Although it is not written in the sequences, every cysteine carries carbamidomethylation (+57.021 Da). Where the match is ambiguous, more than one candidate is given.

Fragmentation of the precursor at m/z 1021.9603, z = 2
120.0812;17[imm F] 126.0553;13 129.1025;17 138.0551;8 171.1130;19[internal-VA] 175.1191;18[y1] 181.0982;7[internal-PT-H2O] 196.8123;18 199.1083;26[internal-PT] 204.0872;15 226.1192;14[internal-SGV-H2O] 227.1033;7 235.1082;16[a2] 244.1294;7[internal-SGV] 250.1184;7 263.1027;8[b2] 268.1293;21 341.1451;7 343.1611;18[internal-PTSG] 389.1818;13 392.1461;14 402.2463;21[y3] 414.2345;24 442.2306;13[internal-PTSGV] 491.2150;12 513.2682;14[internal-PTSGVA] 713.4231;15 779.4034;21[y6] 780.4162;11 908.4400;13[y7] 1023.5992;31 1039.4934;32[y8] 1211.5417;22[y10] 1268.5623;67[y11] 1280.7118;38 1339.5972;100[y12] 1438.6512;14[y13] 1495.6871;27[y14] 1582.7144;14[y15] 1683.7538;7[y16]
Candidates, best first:
- DFPTSGVAGGDMETFENIR, 0.99
PTMs: none
Share of listed intensity explained: 66%
Bonds covered: 13 of 18
Protein: Mucin-5B (MUC5B, Q9HC84)
Residues: 1797-1815
Organism: Homo sapiens
Order taken from the database: D1-F2, G10-D11, T14-E16, N17-I18

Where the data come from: The origin of the sample is Homo sapiens. Conditions of this sample: material: sputum. For digestion, trypsin was used. The instrument in this experiment was Q Exactive HF.